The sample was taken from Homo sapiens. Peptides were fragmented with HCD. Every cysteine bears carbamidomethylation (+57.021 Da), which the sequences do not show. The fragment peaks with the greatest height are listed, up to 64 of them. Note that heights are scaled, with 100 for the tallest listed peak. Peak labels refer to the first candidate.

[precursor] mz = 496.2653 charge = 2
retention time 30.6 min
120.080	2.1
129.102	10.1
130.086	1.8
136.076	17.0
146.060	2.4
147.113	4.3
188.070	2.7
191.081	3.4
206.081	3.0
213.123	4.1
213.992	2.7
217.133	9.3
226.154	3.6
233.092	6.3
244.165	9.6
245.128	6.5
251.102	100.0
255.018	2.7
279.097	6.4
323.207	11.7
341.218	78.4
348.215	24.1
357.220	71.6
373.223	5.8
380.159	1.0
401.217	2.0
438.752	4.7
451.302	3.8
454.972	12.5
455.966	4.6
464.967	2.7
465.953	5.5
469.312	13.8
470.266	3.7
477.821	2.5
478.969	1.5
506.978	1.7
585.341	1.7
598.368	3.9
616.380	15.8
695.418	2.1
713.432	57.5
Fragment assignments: a2 251.102, y3 341.218, y6^2 357.220, y6 713.432, imm Y 136.076, y5 616.380, y4 469.312, y3-18 323.207, y1-18 129.102, y2 244.165, int PF-28 217.133, int PF 245.128, b2 279.097, int PFK 373.223, y7^2 438.752, y1 147.113, y4-18 451.302, y2-18 226.154, imm F 120.080, y1-17 130.086
Matches:
  DYPFKPPK, probability 99%
Modified residues: none
Mass error: -1.4 ppm
Intensity explained: 82%
Backbone bonds with an ion: 7 of 7
Order not shown by the fragments: none